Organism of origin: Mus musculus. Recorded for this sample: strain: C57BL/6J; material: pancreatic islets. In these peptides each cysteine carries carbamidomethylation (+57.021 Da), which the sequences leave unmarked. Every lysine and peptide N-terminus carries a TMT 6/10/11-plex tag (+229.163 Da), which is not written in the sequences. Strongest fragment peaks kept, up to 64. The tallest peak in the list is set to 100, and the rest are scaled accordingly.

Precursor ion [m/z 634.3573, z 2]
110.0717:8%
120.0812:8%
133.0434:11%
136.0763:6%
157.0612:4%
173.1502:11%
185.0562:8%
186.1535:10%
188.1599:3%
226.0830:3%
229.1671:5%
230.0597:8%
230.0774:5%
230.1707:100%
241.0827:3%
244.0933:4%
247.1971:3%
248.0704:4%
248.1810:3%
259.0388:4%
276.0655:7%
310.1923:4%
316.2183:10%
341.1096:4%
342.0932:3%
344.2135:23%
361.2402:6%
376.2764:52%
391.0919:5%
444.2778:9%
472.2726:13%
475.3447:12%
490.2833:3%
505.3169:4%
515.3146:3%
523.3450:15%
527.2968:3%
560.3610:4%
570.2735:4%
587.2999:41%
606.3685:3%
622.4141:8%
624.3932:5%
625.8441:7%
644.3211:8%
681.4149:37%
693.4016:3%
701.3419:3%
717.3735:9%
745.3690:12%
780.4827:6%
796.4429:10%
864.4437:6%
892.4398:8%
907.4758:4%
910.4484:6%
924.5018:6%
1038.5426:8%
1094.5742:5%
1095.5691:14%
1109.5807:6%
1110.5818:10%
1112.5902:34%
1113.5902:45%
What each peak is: 376.2764 [y1 +K]; 523.3450 [y2 +F]; 624.3932 [y3 +T]; 681.4149 [y4 +G]; 796.4429 [y5 +N(deam)]; 924.5018 [y6 +Q]; 344.2135 [b1 +N]; 472.2726 [b2 +Q]; 587.2999 [b3 +N(deam)]; 644.3211 [b4 +G]; 745.3690 [b5 +T]; 892.4398 [b6 +F]; 907.4758 [y6-NH3]; 570.2735 [b3-NH3]; 316.2183 [a1]; 444.2778 [a2]; 717.3735 [a5]; 864.4437 [a6]; 625.8441 [parent-NH3 2+]; 120.0812 [imm. F]; 230.1707 [intact tag]
Possible identities:
1) NQN(deam)GTFK - 99%
Modifications: deamidation on N3
Formula: C50[13C]8H92N12[15N]2O17
Monoisotopic mass: 1266.6974 Da
Neutral mass: 1266.700 Da